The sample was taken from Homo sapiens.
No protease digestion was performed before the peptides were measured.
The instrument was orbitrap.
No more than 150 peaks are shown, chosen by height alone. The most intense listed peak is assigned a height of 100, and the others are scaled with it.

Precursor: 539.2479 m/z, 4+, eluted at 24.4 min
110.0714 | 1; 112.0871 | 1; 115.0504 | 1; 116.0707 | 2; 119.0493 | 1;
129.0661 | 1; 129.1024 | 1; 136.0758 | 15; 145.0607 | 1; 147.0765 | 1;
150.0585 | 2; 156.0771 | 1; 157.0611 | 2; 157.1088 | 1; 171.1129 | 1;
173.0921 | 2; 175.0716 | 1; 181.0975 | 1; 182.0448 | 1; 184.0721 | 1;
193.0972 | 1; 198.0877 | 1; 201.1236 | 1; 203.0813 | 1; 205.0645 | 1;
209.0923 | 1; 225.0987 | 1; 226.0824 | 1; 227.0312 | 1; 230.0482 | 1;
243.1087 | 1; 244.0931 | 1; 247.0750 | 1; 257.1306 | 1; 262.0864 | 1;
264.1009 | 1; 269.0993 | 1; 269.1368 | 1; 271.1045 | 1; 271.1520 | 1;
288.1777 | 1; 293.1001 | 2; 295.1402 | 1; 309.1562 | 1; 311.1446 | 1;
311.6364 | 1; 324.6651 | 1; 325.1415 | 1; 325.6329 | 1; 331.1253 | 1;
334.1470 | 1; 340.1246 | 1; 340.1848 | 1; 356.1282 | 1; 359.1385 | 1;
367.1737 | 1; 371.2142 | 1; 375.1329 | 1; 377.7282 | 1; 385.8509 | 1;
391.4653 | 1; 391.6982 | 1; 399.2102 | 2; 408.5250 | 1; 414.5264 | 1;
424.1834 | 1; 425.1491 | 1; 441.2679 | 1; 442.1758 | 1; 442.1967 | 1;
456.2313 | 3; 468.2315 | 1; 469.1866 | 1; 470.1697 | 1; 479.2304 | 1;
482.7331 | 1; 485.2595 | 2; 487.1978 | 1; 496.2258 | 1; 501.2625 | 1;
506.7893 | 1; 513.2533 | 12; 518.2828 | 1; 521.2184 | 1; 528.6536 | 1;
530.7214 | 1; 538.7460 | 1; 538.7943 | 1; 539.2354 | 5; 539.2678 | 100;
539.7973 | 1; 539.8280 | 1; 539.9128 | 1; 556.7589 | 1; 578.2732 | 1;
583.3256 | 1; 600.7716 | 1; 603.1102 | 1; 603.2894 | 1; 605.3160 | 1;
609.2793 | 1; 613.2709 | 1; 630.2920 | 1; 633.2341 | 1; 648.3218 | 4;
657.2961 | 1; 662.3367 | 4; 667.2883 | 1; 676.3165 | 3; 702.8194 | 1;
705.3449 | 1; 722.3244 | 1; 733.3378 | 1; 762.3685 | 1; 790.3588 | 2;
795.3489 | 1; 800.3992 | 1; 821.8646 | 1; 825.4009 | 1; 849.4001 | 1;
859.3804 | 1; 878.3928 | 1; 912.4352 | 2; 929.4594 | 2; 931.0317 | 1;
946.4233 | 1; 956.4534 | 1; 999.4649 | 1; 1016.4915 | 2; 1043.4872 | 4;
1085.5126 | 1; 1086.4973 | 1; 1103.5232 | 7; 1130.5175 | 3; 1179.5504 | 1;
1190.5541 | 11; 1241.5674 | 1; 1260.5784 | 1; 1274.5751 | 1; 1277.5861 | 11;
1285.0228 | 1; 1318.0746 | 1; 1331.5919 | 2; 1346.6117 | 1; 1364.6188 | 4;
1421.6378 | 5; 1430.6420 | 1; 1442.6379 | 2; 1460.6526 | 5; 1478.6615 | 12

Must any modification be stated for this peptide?
No.

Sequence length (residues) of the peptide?
21 residues.

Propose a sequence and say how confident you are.
RNQGGYGGSSSSSSYGSGRRF - firm, 99%

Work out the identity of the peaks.
112.0871: immonium R-NH3, 115.0504: int(GG), 136.0758: immonium Y, 145.0607: int(GS), 147.0765: int(SS-CO), 157.0611: int(SS-H2O), 175.0716: int(SS), 243.1087: int(NQ), 257.1306: b5++, 271.1520: b2, 340.1848: y6++, 367.1737: b7++, 371.2142: a3, 399.2102: b3, 456.2313: b4, 485.2595: a5, 496.2258: b5-NH3, 513.2533: b5, 518.2828: y4-NH3, 605.3160: y5-NH3, 630.2920: y12-H2O++, 648.3218: a6, 662.3367: y6-NH3, 676.3165: b6, 705.3449: a7, 733.3378: b7, 762.3685: a8, 790.3588: b8, 825.4009: y7-NH3, 859.3804: b9-H2O, 878.3928: y18++, 912.4352: y8-NH3, 929.4594: y8, 999.4649: y9-NH3, 1016.4915: y9, 1085.5126: y10-H2O, 1086.4973: y10-NH3, 1103.5232: y10, 1190.5541: y11, 1277.5861: y12, 1346.6117: y13-H2O, 1364.6188: y13, 1421.6378: y14, 1460.6526: y15-H2O, 1478.6615: y15

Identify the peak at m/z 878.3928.
m/z 878.3928 is identified as y18++, representing the last 18 residues (GGYGGSSSSSSYGSGRRF), charge 2+.